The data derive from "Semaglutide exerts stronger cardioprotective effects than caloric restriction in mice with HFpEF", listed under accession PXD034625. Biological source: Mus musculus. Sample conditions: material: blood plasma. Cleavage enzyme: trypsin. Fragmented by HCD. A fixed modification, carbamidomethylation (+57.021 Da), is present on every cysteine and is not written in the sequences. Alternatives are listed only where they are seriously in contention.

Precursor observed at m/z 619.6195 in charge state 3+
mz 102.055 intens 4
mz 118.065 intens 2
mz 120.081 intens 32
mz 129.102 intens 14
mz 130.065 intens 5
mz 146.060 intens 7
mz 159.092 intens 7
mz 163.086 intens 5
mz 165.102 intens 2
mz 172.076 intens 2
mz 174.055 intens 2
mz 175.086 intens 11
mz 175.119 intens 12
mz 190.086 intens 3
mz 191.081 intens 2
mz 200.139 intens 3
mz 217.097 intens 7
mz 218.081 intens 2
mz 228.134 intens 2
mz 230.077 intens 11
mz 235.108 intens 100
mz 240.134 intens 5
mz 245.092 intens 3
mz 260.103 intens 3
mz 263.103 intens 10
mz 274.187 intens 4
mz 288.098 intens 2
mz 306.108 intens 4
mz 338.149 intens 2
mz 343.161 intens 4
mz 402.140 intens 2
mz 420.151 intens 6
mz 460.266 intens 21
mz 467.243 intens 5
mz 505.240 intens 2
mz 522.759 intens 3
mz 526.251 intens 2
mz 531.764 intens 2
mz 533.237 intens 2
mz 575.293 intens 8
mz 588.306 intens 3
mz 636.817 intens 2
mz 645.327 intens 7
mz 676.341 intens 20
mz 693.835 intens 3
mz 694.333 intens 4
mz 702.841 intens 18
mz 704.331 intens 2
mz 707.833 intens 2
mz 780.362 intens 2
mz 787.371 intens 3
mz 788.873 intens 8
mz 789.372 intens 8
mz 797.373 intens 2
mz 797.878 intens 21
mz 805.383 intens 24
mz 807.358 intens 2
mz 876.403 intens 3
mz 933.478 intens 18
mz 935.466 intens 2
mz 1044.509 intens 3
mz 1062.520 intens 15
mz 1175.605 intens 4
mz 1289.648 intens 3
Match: DFW[+3.9949]DNLEKETDWVR (prob. 90%)
Formula: C83H117N21O28; Calculated mass: 1855.8377 Da; Backbone bonds with an ion: 12 of 13; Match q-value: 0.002; Organism: Mus musculus
Identified fragments:
mz 102.055 intens 4 "Imm-E"
mz 118.065 intens 2 "?"
mz 120.081 intens 32 "Imm-F"
mz 129.102 intens 14 "?"
mz 130.065 intens 5 "?"
mz 146.060 intens 7 "?"
mz 159.092 intens 7 "Imm-W"
mz 163.086 intens 5 "?"
mz 165.102 intens 2 "?"
mz 172.076 intens 2 "?"
mz 174.055 intens 2 "?"
mz 175.086 intens 11 "?"
mz 175.119 intens 12 "y1"
mz 190.086 intens 3 "?"
mz 191.081 intens 2 "?"
mz 200.139 intens 3 "int NL-CO"
mz 217.097 intens 7 "?"
mz 218.081 intens 2 "?"
mz 228.134 intens 2 "int NL"
mz 230.077 intens 11 "int DN"
mz 235.108 intens 100 "a2"
mz 240.134 intens 5 "?"
mz 245.092 intens 3 "b2-H2O"
mz 260.103 intens 3 "?"
mz 263.103 intens 10 "b2"
mz 274.187 intens 4 "y2"
mz 288.098 intens 2 "?"
mz 306.108 intens 4 "int W[+3.9949]D"
mz 338.149 intens 2 "int FW[+3.9949]"
mz 343.161 intens 4 "int DNL"
mz 402.140 intens 2 "?"
mz 420.151 intens 6 "int W[+3.9949]DN"
mz 460.266 intens 21 "y3"
mz 467.243 intens 5 "y7²⁺"
mz 505.240 intens 2 "?"
mz 522.759 intens 3 "y8-H2O²⁺"
mz 526.251 intens 2 "?"
mz 531.764 intens 2 "y8²⁺"
mz 533.237 intens 2 "int W[+3.9949]DNL"
mz 575.293 intens 8 "y4"
mz 588.306 intens 3 "y9²⁺"
mz 636.817 intens 2 "y10-NH3²⁺"
mz 645.327 intens 7 "y10²⁺"
mz 676.341 intens 20 "y5"
mz 693.835 intens 3 "y11-H2O²⁺"
mz 694.333 intens 4 "y11-NH3²⁺"
mz 702.841 intens 18 "y11²⁺"
mz 704.331 intens 2 "?"
mz 707.833 intens 2 "?"
mz 780.362 intens 2 "?"
mz 787.371 intens 3 "y6-H2O"
mz 788.873 intens 8 "y12-H2O²⁺"
mz 789.372 intens 8 "y12-NH3²⁺"
mz 797.373 intens 2 "?"
mz 797.878 intens 21 "y12²⁺"
mz 805.383 intens 24 "y6"
mz 807.358 intens 2 "?"
mz 876.403 intens 3 "?"
mz 933.478 intens 18 "y7"
mz 935.466 intens 2 "?"
mz 1044.509 intens 3 "y8-H2O"
mz 1062.520 intens 15 "y8"
mz 1175.605 intens 4 "y9"
mz 1289.648 intens 3 "y10"